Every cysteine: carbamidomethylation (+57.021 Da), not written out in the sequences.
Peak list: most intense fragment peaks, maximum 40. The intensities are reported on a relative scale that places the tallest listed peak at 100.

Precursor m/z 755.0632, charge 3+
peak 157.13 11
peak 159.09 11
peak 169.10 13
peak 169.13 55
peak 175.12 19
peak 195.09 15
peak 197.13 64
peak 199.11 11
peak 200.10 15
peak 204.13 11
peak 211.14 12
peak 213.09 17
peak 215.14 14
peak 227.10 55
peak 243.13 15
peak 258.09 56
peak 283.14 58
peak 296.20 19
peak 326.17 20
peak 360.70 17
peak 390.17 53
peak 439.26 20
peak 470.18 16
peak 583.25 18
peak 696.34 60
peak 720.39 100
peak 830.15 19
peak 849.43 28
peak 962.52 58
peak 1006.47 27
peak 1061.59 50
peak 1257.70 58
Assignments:
a2: 283.14
internal PVV: 296.20
internal PDL: 326.17
y6++: 360.70
internal PEY: 390.17
internal PDLL: 439.26
internal PCPDL: 583.25
internal PCPDLL: 696.34
y6: 720.39
y7: 849.43
y8: 962.52
b8: 1006.47
y9: 1061.59
y11: 1257.70
Potential peptides: {"YFPCPDLLPVVIEPEYLAK": 0.90}
Modifications: only the fixed ones | Formula: C109H163N21O29S | Theoretical neutral mass: 2262.1646 Da | Mass error: +1.4 ppm | Backbone bonds with an ion: 5 of 18 | From protein: Aspartyl/glutamyl-tRNA(Asn/Gln) amidotransferase subunit B (gatB, Q9HVT7) | Protein positions: 272-290 | Residues the ladder does not order: Y1-L8, P9-V10, P14-K19

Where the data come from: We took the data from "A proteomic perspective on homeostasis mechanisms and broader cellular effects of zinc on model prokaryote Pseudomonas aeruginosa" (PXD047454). Material from Pseudomonas aeruginosa PAO1 was analysed. The sample: material: cells; medium: M9 minimal medium; time: 16 h (mid-log phase). Proteins were subjected to digestion with trypsin. Instrument: Q Exactive.